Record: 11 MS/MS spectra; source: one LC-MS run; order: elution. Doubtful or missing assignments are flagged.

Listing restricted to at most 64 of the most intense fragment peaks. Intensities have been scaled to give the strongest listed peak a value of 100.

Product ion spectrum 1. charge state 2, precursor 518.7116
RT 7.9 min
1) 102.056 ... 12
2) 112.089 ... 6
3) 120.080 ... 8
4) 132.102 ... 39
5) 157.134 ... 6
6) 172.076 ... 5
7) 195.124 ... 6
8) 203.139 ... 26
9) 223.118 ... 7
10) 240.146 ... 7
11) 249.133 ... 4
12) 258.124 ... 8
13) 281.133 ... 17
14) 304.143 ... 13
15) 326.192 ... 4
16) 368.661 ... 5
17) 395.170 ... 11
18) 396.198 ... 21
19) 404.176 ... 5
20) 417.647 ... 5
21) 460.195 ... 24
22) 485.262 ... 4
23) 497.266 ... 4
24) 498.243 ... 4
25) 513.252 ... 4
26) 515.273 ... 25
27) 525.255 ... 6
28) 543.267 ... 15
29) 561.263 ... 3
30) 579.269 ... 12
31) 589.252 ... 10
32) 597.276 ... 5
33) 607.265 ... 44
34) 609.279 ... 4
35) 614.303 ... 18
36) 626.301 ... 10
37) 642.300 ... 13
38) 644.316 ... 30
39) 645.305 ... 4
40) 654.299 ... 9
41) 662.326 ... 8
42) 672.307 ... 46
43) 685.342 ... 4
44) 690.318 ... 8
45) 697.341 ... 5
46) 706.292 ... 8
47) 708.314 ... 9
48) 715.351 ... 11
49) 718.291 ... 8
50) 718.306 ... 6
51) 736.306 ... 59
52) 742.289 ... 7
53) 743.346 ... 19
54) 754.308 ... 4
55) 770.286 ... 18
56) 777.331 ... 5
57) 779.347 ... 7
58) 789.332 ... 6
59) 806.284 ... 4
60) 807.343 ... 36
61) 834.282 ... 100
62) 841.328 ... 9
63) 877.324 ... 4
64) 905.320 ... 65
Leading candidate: RM(ox)SS(ph)FEAL
ID confidence: 0.65
Lower-ranked matches: RM(ox)S(ph)SFEAL - 0.35
Precursor neutral mass: 1035.409 Da
Annotated peaks for the first candidate: 102.056 = imm. E, 120.080 = imm. F, 132.102 = y1, 203.139 = y2, 240.146 = b2-CH4SO, 304.143 = b2, 368.661 = b6-H3PO4^2+, 404.176 = b7-H3PO4^2+, 417.647 = b6^2+, 460.195 = b4-H3PO4, 607.265 = b5-H3PO4, 736.306 = b6-H3PO4, 770.286 = b6-CH4SO, 807.343 = b7-H3PO4, 834.282 = b6, 841.328 = b7-CH4SO, 877.324 = a7, 905.320 = b7

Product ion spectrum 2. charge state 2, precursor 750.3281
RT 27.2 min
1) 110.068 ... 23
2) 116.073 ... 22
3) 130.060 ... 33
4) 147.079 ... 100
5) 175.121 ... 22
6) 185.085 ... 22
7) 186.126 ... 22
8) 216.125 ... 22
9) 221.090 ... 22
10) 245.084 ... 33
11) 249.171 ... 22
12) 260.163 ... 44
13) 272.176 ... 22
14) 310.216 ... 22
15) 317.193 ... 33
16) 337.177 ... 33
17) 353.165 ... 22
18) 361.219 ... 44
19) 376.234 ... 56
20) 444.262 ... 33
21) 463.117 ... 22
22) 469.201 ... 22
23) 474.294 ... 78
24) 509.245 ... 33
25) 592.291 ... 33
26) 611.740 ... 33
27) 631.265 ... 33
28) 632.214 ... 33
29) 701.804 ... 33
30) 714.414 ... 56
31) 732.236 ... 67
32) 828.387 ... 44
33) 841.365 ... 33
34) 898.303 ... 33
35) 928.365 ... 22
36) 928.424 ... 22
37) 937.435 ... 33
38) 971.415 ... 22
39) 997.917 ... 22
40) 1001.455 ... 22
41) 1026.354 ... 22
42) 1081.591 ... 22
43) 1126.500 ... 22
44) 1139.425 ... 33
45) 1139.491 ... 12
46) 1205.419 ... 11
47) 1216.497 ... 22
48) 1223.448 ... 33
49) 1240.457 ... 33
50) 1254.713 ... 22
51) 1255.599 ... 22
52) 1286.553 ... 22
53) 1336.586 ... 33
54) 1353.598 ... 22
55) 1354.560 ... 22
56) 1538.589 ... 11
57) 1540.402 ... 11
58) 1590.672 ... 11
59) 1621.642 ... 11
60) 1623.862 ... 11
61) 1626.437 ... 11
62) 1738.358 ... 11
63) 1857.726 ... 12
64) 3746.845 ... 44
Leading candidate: NVSM(ox)DS(ph)PAQITLQ
ID confidence: 0.95
Lower-ranked matches: nothing close
Precursor error: +2.8 ppm
Precursor neutral mass: 1498.642 Da
Cleavage: one end was not made by the enzyme
Order not fixed by the main ion series: N1-V2, S3-D5, S6-A8
Annotated peaks: 147.079 = y1, 186.126 = a2, 260.163 = y2, 474.294 = y4, 898.303 = b8, 928.365 = b9-H3PO4, 937.435 = y8, 1026.354 = b9, 1139.425 = b10, 1223.448 = b11-NH3, 1255.599 = b12-H3PO4, 1286.553 = y11, 1353.598 = b12

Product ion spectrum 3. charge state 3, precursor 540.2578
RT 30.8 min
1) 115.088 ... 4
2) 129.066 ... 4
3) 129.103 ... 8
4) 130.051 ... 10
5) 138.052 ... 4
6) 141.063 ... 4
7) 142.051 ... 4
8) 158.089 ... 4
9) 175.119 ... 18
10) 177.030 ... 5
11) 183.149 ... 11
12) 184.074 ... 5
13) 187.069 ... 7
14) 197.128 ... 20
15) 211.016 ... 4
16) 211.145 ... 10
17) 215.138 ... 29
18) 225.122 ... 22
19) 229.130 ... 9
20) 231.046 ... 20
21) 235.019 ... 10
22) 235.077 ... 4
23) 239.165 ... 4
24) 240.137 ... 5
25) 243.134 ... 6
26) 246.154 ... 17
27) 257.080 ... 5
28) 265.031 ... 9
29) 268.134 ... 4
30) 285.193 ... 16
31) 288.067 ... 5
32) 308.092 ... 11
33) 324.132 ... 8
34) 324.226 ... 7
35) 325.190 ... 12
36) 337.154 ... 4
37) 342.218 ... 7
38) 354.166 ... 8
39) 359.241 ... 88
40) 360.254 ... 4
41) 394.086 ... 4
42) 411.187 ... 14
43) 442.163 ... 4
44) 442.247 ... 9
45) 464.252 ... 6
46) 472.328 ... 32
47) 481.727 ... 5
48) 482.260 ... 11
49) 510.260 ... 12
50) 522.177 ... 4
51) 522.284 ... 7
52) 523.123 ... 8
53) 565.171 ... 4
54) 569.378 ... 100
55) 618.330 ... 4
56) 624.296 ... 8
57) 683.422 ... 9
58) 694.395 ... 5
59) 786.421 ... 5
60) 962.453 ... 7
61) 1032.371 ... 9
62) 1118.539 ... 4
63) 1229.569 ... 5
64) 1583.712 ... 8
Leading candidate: ELEGVC(gsh)NPIIAR
ID confidence: 0.90
Lower-ranked matches: nothing close
Precursor error: +1.5 ppm
Precursor neutral mass: 1617.752 Da
Order not fixed by the main ion series: E1-L2, G4-C6
Annotated peaks: 175.119 = y1, 183.149 = internal PI-CO, 211.145 = internal PI, 215.138 = a2, 225.122 = b2-H2O, 229.130 = y2-NH3, 243.134 = b2, 246.154 = y2, 285.193 = y5^2+, 325.190 = internal NPI, 342.218 = y6^2+, 354.166 = b3-H2O, 359.241 = y3, 411.187 = b4-H2O, 472.328 = y4, 510.260 = b5-H2O, 569.378 = y5, 624.296 = y9^2+, 683.422 = y6, 1032.371 = b7-H2O

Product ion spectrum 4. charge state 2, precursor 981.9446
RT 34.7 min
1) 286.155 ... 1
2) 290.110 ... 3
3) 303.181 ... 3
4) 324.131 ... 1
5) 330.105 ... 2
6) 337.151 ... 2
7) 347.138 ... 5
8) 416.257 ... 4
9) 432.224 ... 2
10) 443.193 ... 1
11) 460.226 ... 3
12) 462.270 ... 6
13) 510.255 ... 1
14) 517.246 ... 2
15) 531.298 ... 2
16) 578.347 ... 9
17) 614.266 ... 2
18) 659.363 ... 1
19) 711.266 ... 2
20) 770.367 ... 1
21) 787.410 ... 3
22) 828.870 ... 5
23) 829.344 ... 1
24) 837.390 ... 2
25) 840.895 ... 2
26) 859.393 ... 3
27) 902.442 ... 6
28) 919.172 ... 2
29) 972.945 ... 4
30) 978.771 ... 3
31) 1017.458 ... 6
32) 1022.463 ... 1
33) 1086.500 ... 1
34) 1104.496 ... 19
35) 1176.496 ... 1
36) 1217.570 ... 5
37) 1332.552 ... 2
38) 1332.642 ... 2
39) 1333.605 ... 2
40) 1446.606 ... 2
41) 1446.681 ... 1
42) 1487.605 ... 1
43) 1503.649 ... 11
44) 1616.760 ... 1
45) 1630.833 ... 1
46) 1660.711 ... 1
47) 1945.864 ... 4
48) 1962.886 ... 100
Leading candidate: W(diox)AGLGNDISDDQQDIQR
ID confidence: 0.90
Lower-ranked matches: nothing close
Precursor error: +1.6 ppm
Precursor neutral mass: 1961.875 Da
Order not fixed by the main ion series: W1-A2, N6-D7, Q16-R17
Annotated peaks: 286.155 = y2-NH3, 290.110 = b2, 303.181 = y2, 347.138 = b3, 416.257 = y3, 432.224 = a4, 460.226 = b4, 517.246 = b5, 531.298 = y4, 614.266 = b6-NH3, 770.367 = y6-NH3, 787.410 = y6, 828.870 = y15-NH3^2+, 837.390 = y15^2+, 859.393 = b8, 902.442 = y7, 972.945 = p-H2O^2+, 1017.458 = y8, 1086.500 = y9-H2O, 1104.496 = y9, 1176.496 = b11, 1217.570 = y10, 1503.649 = y13, 1616.760 = y14, 1660.711 = b15, 1962.886 = p

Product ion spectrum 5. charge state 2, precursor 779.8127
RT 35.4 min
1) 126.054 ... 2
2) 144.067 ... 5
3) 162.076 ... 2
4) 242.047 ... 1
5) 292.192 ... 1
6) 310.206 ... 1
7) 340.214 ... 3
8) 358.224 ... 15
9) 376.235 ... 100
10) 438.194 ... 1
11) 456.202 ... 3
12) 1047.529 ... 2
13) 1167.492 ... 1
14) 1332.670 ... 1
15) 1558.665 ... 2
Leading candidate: YFNIADNEAEEED
ID confidence: 0.55
Lower-ranked matches: none of these - 0.45
Precursor neutral mass: 1557.611 Da
Annotated peaks: 1167.492 = b10

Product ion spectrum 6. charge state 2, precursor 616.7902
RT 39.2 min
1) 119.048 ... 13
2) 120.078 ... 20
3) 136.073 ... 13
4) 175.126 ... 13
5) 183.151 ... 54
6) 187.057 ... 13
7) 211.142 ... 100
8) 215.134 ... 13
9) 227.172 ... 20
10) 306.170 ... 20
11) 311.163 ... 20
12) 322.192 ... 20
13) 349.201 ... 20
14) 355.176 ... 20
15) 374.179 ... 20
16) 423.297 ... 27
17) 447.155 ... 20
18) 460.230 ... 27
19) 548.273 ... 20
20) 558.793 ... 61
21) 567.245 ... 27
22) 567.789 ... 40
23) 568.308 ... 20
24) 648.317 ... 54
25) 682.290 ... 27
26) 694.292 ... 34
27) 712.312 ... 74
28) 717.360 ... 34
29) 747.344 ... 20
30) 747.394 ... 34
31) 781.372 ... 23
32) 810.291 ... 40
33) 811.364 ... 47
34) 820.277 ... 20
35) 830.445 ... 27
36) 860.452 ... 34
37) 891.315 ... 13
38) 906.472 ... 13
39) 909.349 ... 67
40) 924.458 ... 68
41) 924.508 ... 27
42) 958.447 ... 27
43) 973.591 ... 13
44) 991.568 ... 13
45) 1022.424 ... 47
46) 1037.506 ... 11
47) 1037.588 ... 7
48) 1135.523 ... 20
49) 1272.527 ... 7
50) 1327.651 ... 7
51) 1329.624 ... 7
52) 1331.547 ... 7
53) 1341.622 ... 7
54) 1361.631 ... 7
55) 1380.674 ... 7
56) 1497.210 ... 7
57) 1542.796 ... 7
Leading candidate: PLLVSM(ox)SS(ph)FR
ID confidence: 0.60
Lower-ranked matches: PLLVSM(ox)S(ph)SFR - 0.35
Precursor neutral mass: 1231.566 Da
Annotated peaks for the first candidate: 120.078 = imm. F, 183.151 = a2, 211.142 = b2, 322.192 = y2, 423.297 = b4, 712.312 = y6-H3PO4, 810.291 = y6, 811.364 = y7-H3PO4, 909.349 = y7, 924.458 = y8-H3PO4, 958.447 = y8-CH4SO, 1022.424 = y8, 1135.523 = y9

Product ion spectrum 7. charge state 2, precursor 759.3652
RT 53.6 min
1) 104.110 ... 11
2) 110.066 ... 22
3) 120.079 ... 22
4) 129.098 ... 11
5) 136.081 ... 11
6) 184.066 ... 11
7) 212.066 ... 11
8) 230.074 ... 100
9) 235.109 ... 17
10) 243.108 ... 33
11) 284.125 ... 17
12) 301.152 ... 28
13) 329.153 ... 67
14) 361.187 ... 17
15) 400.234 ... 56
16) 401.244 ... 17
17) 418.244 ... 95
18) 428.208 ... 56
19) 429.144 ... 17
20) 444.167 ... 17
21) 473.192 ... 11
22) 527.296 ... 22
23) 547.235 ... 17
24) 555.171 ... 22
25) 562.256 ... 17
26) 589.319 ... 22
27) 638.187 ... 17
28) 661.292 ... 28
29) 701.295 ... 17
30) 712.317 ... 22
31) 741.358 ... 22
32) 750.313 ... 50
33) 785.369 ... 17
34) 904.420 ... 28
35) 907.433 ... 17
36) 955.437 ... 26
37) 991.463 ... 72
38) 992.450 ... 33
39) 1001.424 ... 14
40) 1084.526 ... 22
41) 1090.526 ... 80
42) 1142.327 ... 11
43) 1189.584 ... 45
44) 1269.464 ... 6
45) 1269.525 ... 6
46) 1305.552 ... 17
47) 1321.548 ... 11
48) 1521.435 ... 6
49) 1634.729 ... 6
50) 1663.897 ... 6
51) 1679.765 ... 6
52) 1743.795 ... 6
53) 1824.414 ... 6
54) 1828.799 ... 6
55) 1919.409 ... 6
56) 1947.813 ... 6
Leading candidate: DNVVVSTSC(cam)SLLHS
ID confidence: 0.90
Lower-ranked matches: nothing close
Precursor error: -2.2 ppm
Precursor neutral mass: 1516.716 Da
Cleavage: one end was not made by the enzyme
Order not fixed by the main ion series: D1-N2, T7-L12, H13-S14
Annotated peaks: 212.066 = b2-H2O, 230.074 = b2, 243.108 = y2, 301.152 = a3, 428.208 = b4, 785.369 = b8-NH3, 904.420 = y8, 991.463 = y9, 1090.526 = y10, 1189.584 = y11

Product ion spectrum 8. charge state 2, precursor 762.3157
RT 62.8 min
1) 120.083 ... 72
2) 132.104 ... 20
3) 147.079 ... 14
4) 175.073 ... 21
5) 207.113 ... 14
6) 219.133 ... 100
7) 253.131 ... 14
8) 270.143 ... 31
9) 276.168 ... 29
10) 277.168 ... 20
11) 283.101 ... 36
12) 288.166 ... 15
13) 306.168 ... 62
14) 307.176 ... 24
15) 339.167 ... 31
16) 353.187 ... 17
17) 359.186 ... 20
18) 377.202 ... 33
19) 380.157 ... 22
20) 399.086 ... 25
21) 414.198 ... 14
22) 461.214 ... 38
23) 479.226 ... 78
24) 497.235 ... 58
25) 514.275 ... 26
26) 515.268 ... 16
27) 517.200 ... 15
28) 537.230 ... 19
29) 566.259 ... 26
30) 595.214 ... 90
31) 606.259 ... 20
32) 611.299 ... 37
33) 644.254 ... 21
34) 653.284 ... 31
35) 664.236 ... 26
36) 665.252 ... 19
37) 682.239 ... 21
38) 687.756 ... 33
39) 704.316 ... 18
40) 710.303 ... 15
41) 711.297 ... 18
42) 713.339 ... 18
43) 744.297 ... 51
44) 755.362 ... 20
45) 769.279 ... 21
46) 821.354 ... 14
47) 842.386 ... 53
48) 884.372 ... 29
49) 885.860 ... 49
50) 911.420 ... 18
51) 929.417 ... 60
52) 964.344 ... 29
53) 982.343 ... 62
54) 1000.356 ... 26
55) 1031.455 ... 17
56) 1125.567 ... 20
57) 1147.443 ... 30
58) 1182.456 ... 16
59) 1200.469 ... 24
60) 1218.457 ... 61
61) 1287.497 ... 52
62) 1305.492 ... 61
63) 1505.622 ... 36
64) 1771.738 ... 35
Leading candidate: SGSS(ph)PVSSGSSFASSL
ID confidence: 0.80
Lower-ranked matches: SGS(ph)SPVSSGSSFASSL - 0.10; S(ph)GSSPVSSGSSFASSL - 0.05
Precursor neutral mass: 1522.617 Da
Annotated peaks for the first candidate: 120.083 = imm. F, 132.104 = y1, 219.133 = y2, 306.168 = y3, 359.186 = y4-H2O, 377.202 = y4, 399.086 = b4, 497.235 = b6-H3PO4, 595.214 = b6, 611.299 = y6, 664.236 = b7-H2O, 682.239 = b7, 713.339 = p-H3PO4^2+, 755.362 = y8, 769.279 = b8, 842.386 = y9, 911.420 = y10-H2O, 929.417 = y10, 982.343 = b11-H2O, 1000.356 = b11, 1147.443 = b12, 1200.469 = b13-H2O, 1218.457 = b13, 1287.497 = b14-H2O, 1305.492 = b14

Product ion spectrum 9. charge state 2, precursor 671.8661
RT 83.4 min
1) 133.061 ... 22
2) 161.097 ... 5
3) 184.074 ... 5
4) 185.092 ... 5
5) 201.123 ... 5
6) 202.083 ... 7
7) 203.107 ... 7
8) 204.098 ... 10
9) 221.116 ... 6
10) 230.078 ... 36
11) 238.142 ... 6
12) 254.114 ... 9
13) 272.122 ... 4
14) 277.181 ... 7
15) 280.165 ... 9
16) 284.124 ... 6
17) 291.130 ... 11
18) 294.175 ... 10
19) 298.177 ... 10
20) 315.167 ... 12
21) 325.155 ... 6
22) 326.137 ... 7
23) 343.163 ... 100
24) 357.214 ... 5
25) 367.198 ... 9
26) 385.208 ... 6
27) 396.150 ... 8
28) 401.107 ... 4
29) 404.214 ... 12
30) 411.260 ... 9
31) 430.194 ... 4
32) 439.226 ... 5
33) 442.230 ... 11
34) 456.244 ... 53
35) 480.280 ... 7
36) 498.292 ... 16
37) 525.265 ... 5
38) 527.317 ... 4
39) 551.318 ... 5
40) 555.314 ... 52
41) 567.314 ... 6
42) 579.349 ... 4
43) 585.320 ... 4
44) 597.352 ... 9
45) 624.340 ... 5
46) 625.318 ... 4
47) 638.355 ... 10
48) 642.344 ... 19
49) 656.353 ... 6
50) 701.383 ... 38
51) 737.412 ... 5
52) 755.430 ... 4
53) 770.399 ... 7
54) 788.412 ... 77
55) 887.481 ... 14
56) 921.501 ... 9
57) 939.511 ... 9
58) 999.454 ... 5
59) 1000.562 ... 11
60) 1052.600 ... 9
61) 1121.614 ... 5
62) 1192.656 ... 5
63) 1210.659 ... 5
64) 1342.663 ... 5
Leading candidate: NDIIVSPSILSAN
ID confidence: 0.99
Lower-ranked matches: nothing close
Precursor error: +2.7 ppm
Precursor neutral mass: 1341.718 Da
Cleavage: one end was not made by the enzyme
Order not fixed by the main ion series: N1-D2, P7-I9
Annotated peaks: 133.061 = y1, 185.092 = internal SP, 201.123 = internal SI, 202.083 = a2, 204.098 = y2, 230.078 = b2, 254.114 = internal SPS-H2O, 272.122 = internal SPS, 280.165 = internal PSI-H2O, 291.130 = y3, 298.177 = internal PSI, 315.167 = a3, 325.155 = b3-H2O, 326.137 = b3-NH3, 343.163 = b3, 385.208 = internal SPSI, 404.214 = y4, 411.260 = internal PSIL, 439.226 = b4-NH3, 456.244 = b4, 498.292 = internal PSILS, 527.317 = a5, 555.314 = b5, 624.340 = b6-H2O, 625.318 = b6-NH3, 642.344 = b6, 701.383 = y7, 770.399 = y8-H2O, 788.412 = y8, 887.481 = y9, 921.501 = b9-H2O, 939.511 = b9, 1000.562 = y10, 1052.600 = b10, 1121.614 = b11-H2O, 1192.656 = b12-H2O, 1210.659 = b12

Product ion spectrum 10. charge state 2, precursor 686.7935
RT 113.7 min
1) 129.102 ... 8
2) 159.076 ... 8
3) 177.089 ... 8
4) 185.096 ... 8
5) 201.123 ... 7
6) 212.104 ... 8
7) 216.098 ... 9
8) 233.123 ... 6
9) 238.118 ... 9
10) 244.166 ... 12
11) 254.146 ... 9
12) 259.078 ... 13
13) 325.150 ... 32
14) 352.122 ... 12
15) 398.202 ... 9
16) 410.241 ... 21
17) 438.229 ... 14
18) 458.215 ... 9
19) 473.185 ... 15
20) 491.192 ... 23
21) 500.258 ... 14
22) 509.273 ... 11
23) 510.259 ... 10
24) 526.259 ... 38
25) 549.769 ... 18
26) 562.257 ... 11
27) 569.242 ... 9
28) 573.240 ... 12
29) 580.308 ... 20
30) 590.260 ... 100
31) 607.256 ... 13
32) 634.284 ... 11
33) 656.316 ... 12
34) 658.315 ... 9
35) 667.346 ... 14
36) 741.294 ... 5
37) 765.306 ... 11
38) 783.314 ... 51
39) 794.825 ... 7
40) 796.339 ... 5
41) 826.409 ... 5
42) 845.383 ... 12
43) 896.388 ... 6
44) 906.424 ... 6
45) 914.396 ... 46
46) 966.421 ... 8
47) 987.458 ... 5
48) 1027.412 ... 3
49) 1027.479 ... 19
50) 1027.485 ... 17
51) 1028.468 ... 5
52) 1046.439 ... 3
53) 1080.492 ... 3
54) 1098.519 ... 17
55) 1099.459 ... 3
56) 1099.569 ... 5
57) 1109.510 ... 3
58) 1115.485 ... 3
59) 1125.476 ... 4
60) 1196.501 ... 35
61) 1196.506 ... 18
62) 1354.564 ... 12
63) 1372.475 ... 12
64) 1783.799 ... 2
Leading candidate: SGAQM(ox)VPSAS(ph)IAAS
ID confidence: 0.95
Lower-ranked matches: SGAQM(ox)VPS(ph)ASIAAS - 0.05
Precursor error: -1.2 ppm
Precursor neutral mass: 1371.572 Da
Cleavage: one end was not made by the enzyme
Order not fixed by the main ion series: S1-A3, Q4-M5, P7-A9, S10-A12, A13-S14
Annotated peaks for the first candidate: 159.076 = y2-H2O, 177.089 = y2, 216.098 = b3, 473.185 = b5-H2O, 491.192 = b5, 526.259 = b6-CH4SO, 573.240 = b6-NH3, 590.260 = b6, 845.383 = b9, 914.396 = b10-H3PO4, 1027.485 = b11-H3PO4, 1098.519 = b12-H3PO4, 1196.501 = b12

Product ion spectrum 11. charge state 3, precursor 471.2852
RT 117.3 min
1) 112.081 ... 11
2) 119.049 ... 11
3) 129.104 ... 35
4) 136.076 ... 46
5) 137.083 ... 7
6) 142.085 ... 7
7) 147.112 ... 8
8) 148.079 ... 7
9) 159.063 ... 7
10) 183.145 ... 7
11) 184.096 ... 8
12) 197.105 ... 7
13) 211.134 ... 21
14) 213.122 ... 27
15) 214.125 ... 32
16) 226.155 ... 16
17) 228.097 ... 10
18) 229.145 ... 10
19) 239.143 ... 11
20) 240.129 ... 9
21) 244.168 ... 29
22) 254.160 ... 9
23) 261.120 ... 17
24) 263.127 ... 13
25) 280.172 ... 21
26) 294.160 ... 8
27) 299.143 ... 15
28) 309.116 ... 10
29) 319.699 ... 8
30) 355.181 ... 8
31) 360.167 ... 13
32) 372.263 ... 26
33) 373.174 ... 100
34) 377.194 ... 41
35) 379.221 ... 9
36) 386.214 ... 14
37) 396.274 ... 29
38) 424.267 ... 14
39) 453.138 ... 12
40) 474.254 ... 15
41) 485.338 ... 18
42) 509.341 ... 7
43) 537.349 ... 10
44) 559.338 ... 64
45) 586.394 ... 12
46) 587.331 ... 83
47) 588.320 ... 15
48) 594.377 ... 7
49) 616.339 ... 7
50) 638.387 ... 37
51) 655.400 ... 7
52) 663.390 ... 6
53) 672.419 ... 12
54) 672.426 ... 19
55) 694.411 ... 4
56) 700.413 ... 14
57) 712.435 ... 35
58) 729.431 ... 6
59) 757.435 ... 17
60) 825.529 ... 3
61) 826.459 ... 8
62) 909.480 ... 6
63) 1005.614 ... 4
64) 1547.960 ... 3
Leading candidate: unknown
Precursor neutral mass: 1410.834 Da

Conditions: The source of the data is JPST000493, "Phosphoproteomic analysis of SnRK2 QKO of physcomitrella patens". Phosphopeptide analysis by LC-MS/MS on a TripleTOF 5600; identification with Mascot and label-free quantification with Skyline. Sample conditions: organism: Physcomitrella patens. Enzyme used for proteolysis: trypsin. The instrument was TripleTOF 5600.